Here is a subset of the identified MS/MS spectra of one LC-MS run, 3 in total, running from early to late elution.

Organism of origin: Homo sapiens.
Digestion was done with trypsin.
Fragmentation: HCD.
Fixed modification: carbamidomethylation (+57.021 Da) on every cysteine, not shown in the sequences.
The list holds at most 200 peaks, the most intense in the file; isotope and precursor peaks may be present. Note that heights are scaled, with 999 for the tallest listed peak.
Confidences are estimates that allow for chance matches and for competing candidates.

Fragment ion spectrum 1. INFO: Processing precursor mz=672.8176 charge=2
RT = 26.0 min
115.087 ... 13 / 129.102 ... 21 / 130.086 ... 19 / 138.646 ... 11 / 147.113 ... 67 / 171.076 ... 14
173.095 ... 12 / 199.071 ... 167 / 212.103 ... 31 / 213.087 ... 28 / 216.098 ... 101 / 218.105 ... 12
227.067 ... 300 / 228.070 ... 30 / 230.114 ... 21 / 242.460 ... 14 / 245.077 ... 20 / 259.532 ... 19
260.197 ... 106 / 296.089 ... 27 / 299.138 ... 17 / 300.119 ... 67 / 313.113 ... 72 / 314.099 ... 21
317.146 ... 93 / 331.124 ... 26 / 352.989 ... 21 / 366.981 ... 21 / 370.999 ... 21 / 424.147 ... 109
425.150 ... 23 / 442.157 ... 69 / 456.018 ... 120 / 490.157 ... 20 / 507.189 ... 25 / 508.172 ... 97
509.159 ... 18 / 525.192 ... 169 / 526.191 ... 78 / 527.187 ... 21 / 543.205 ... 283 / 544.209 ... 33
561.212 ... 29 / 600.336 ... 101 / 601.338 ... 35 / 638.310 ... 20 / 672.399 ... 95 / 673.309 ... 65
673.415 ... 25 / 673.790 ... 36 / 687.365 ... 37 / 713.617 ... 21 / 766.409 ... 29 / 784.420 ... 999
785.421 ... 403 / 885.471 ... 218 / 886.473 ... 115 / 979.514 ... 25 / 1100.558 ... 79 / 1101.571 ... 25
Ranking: {"[Acetyl]-SDSQTPSPNEIK": "confident"}
Assigned peaks: {"129.102": "y(1)-H2O", "130.086": "y(1)-NH3", "147.113": "y(1)", "212.103": "internal-PN", "216.098": "internal-SQ", "227.067": "b(2)-H2O", "228.070": "b(2)-H2O iso1", "230.114": "internal-QT", "245.077": "b(2)", "260.197": "y(2)", "313.113": "internal-DSQ-H2O", "314.099": "b(3)-H2O", "317.146": "internal-SQT", "331.124": "internal-DSQ", "442.157": "b(4)-H2O", "543.205": "b(5)-H2O", "544.209": "b(5)-H2O iso1", "561.212": "b(5)", "600.336": "y(5)", "601.338": "y(5) iso1", "687.365": "y(6)", "766.409": "y(7)-H2O", "784.420": "y(7)", "785.421": "y(7) iso1", "885.471": "y(8)", "886.473": "y(8) iso1", "1100.558": "y(10)"}

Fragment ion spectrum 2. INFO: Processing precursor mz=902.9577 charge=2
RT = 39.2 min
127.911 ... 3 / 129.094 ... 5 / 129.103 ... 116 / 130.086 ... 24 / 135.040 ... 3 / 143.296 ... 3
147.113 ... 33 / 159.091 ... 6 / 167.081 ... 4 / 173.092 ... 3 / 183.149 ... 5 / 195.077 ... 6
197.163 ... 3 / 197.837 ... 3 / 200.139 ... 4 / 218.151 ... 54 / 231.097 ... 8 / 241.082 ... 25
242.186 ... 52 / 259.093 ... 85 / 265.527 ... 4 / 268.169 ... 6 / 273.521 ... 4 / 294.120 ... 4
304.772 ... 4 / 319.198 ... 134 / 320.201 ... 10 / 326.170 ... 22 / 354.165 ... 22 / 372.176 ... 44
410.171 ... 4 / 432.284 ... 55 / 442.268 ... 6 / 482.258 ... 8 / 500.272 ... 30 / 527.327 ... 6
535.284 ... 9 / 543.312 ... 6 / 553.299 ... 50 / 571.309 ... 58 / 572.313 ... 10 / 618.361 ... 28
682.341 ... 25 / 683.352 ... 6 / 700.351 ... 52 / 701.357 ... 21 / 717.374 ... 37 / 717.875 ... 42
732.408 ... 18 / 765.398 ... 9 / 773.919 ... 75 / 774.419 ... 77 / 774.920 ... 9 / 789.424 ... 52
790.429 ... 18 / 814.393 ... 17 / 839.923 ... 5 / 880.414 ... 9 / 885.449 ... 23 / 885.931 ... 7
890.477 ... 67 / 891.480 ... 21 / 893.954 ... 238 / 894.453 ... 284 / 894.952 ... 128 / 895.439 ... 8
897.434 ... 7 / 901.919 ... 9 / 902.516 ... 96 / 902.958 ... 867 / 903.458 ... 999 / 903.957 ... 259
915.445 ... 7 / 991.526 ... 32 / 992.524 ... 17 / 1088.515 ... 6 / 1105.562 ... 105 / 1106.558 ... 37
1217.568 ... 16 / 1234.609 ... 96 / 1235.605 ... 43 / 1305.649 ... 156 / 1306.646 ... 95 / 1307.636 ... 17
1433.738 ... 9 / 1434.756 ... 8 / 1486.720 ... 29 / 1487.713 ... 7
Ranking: {"EEIKAENTTGNWLTAK": "confident"}
Assigned peaks: {"129.103": "y(1)-H2O", "130.086": "y(1)-NH3", "147.113": "y(1)", "159.091": "Imm-W", "173.092": "internal-TA", "200.139": "y(2)-H2O", "218.151": "y(2)", "231.097": "a(2)", "241.082": "b(2)-H2O", "242.186": "internal-IK", "259.093": "b(2)", "319.198": "y(3)", "320.201": "y(3) iso1", "354.165": "b(3)-H2O", "372.176": "b(3)", "432.284": "y(4)", "442.268": "internal-EIKA", "482.258": "b(4)-H2O", "500.272": "b(4)", "543.312": "a(5)", "553.299": "b(5)-H2O", "571.309": "b(5)", "572.313": "b(5) iso1", "618.361": "y(5)", "682.341": "b(6)-H2O", "700.351": "b(6)", "701.357": "b(6) iso1", "717.374": "y(13)++", "717.875": "y(13)++ iso1", "732.408": "y(6)", "765.398": "y(14)-NH3++", "773.919": "y(14)++", "774.419": "y(14)++ iso1", "774.920": "y(14)++ iso2", "789.424": "y(7)", "790.429": "y(7) iso1", "814.393": "b(7)", "890.477": "y(8)", "891.480": "y(8) iso1", "893.954": "p-H2O++", "894.453": "p-H2O++ iso1", "894.952": "p-H2O++ iso2", "897.434": "b(8)-H2O", "902.958": "p++", "903.458": "p++ iso1", "903.957": "p++ iso2", "915.445": "b(8)", "991.526": "y(9)", "992.524": "y(9) iso1", "1105.562": "y(10)", "1106.558": "y(10) iso1", "1217.568": "y(11)-NH3", "1234.609": "y(11)", "1235.605": "y(11) iso1", "1305.649": "y(12)", "1306.646": "y(12) iso1", "1433.738": "y(13)", "1486.720": "b(13)", "1487.713": "b(13) iso1"}

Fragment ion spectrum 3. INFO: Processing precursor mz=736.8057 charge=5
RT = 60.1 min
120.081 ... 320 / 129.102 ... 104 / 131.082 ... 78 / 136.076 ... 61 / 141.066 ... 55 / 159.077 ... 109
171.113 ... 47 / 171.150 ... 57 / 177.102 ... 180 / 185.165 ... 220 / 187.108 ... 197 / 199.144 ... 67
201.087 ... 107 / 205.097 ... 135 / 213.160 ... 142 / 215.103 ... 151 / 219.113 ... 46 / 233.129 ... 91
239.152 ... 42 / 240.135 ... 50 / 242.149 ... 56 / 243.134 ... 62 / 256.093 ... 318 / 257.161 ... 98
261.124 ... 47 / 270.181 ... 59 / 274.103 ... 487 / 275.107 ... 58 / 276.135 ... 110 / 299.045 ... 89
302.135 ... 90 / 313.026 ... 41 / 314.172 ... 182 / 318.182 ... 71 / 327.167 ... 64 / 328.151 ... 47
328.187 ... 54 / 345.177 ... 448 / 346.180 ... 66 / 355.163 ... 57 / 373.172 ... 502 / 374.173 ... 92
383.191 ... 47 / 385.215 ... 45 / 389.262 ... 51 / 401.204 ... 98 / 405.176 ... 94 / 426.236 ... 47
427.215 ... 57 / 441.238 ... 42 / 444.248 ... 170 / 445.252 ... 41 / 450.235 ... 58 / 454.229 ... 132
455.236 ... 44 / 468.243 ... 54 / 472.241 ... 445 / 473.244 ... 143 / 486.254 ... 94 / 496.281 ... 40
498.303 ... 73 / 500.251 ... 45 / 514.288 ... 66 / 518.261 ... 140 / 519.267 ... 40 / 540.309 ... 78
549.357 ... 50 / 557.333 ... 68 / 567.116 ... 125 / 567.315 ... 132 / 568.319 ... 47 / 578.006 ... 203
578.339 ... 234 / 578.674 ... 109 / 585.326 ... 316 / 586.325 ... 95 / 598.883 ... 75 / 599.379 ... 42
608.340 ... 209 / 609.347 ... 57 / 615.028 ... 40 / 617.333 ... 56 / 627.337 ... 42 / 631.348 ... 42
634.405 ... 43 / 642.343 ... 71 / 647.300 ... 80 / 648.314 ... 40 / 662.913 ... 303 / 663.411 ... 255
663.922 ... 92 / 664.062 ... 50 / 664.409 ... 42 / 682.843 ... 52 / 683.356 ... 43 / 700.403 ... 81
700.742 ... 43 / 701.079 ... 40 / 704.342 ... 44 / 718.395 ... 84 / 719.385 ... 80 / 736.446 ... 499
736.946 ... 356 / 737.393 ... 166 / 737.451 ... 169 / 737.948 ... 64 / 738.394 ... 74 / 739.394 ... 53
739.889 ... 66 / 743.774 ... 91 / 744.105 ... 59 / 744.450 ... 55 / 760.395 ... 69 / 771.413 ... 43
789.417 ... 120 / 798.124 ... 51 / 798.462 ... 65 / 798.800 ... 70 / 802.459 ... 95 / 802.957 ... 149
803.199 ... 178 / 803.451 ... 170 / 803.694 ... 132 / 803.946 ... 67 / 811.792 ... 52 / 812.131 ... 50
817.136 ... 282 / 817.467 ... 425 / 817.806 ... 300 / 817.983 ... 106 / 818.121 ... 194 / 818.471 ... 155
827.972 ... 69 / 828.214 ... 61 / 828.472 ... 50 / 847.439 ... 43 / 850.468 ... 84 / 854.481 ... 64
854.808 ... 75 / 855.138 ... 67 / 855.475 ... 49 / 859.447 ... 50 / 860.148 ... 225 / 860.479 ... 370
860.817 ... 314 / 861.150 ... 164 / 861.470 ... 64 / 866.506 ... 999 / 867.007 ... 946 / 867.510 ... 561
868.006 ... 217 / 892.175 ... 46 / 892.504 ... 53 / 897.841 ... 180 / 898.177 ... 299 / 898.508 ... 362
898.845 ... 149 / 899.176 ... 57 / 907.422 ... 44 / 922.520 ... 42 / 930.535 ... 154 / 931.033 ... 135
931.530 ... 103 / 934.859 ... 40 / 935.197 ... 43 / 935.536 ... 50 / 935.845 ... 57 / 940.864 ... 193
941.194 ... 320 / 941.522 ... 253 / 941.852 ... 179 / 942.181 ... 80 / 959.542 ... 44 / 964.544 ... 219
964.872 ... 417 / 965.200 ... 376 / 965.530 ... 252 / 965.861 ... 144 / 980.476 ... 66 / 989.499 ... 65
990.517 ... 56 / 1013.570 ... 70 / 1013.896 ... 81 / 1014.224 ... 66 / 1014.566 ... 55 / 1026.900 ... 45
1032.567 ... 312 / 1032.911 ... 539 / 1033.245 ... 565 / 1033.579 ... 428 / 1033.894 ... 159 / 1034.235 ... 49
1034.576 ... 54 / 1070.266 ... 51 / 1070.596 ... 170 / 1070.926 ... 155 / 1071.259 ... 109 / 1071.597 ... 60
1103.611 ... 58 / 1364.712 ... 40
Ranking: {"ASDVVLGFAELEGYLQKQPYFGAVIGRVANRIAK": "confident"}
Assigned peaks: {"120.081": "Imm-F", "129.102": "y(1)-H2O", "131.082": "a(2)", "136.076": "Imm-Y", "141.066": "b(2)-H2O", "159.077": "b(2)", "171.113": "internal-LG", "171.150": "internal-VV-CO", "177.102": "internal-GF-CO", "185.165": "internal-VL-CO", "187.108": "internal-DV-CO", "199.144": "internal-VV", "201.087": "internal-AE", "205.097": "internal-GF", "213.160": "internal-VL", "215.103": "internal-DV", "219.113": "internal-FA", "233.129": "internal-PY-CO", "242.149": "internal-LQ", "243.134": "internal-EL", "256.093": "b(3)-H2O", "257.161": "internal-QK", "261.124": "internal-PY", "270.181": "internal-VLG", "274.103": "b(3)", "275.107": "b(3) iso1", "276.135": "internal-GFA", "302.135": "internal-SDV", "314.172": "internal-DVV", "318.182": "internal-LGF", "345.177": "a(4)", "346.180": "a(4) iso1", "355.163": "b(4)-H2O", "373.172": "b(4)", "374.173": "b(4) iso1", "401.204": "internal-SDVV", "405.176": "internal-GFAE", "444.248": "a(5)", "445.252": "a(5) iso1", "454.229": "b(5)-H2O", "455.236": "b(5)-H2O iso1", "472.241": "b(5)", "473.244": "b(5) iso1", "498.303": "internal-LQKQ", "549.357": "y(10)++", "557.333": "a(6)", "567.315": "b(6)-H2O", "568.319": "b(6)-H2O iso1", "578.006": "y(16)+++", "578.339": "y(16)+++ iso1", "578.674": "y(16)+++ iso2", "585.326": "b(6)", "586.325": "b(6) iso1", "598.883": "y(11)++", "599.379": "y(11)++ iso1", "634.405": "y(12)++", "642.343": "b(7)", "662.913": "y(13)++", "663.411": "y(13)++ iso1", "743.774": "y(20)+++", "744.105": "y(20)+++ iso1", "771.413": "b(8)-H2O", "789.417": "b(8)", "798.124": "y(21)+++", "798.462": "y(21)+++ iso1", "798.800": "y(21)+++ iso2", "817.136": "y(22)+++", "817.467": "y(22)+++ iso1", "817.806": "y(22)+++ iso2", "817.983": "y(15)++", "860.148": "y(23)+++", "860.479": "y(23)+++ iso1", "860.817": "y(23)+++ iso2", "861.150": "y(23)+++ iso3", "866.506": "y(16)++", "867.007": "y(16)++ iso1", "867.510": "y(16)++ iso2", "868.006": "y(16)++ iso3", "897.841": "y(24)+++", "898.177": "y(24)+++ iso1", "898.508": "y(24)+++ iso2", "898.845": "y(24)+++ iso3", "930.535": "y(17)++", "931.033": "y(17)++ iso1", "931.530": "y(17)++ iso2", "940.864": "y(25)+++", "941.194": "y(25)+++ iso1", "941.522": "y(25)+++ iso2", "941.852": "y(25)+++ iso3", "964.544": "y(26)+++", "964.872": "y(26)+++ iso1", "965.200": "y(26)+++ iso2", "965.530": "y(26)+++ iso3", "989.499": "b(10)", "1013.570": "y(27)+++", "1032.567": "y(28)+++", "1032.911": "y(28)+++ iso1", "1033.245": "y(28)+++ iso2", "1033.579": "y(28)+++ iso3", "1070.266": "y(29)+++", "1070.596": "y(29)+++ iso1", "1070.926": "y(29)+++ iso2", "1071.259": "y(29)+++ iso3"}